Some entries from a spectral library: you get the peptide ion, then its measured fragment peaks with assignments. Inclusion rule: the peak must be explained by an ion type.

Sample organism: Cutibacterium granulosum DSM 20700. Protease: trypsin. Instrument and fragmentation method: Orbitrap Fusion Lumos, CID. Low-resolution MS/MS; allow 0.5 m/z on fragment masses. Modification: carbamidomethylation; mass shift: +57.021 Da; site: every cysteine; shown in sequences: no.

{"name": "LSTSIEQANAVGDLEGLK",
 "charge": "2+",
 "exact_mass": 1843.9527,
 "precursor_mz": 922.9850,
 "mz": [484.28, 559.32, 613.39, 674.46, 713.50, 731.42, 732.41, 742.35, 759.48, 812.42, 823.18, 830.55, 831.55, 901.51, 914.26, 998.45, 1015.56, 1016.54, 1086.66, 1087.64, 1096.70, 1114.61, 1115.70, 1171.54, 1197.61, 1214.81, 1215.83, 1343.76, 1344.82, 1528.88],
 "RelativeIntensity": [111, 104, 113, 118, 82, 999, 242, 69, 67, 113, 74, 529, 157, 162, 206, 80, 533, 290, 408, 150, 125, 213, 63, 84, 60, 240, 114, 427, 205, 71],
 "label": ["b5-H2O", "y5", "b6-H2O", "y6", "y7-H2O", "y7", "y7 M+1", "b7-NH3", "b7", "b8-H2O or y8-H2O", "y16++", "y8", "y8 M+1", "y9", "precursor-H2O++", "b10-NH3", "y10", "y10 M+1", "y11", "y11 M+1", "b11-H2O", "b11", "b11 M+1", "b12", "y12-NH3", "y12", "y12 M+1", "y13", "y13 M+1", "b15"]}
Estimated confidence: 99%

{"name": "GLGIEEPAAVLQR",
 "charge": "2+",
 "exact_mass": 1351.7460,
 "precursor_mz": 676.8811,
 "mz": [228.07, 303.20, 313.24, 341.25, 416.27, 442.26, 452.26, 470.28, 515.37, 571.33, 581.38, 586.37, 591.95, 599.35, 600.39, 668.13, 754.52, 755.50, 767.33, 821.45, 838.52, 883.58, 884.55, 937.52, 938.59, 1012.62, 1013.62],
 "RelativeIntensity": [77, 77, 191, 138, 410, 88, 134, 138, 232, 85, 155, 128, 67, 397, 135, 381, 999, 323, 123, 57, 124, 380, 172, 213, 79, 603, 293],
 "label": ["b3", "y2", "a4", "b4", "y3", "a5 or y8++", "b5-H2O", "b5", "y4", "a6", "b6-H2O", "y5", "y11++", "b6", "b6 M+1", "precursor-H2O++", "y7", "y7 M+1", "b8", "b9-NH3", "b9", "y8", "y8 M+1", "b10", "b10 M+1", "y9", "y9 M+1"]}
Estimated confidence: 99%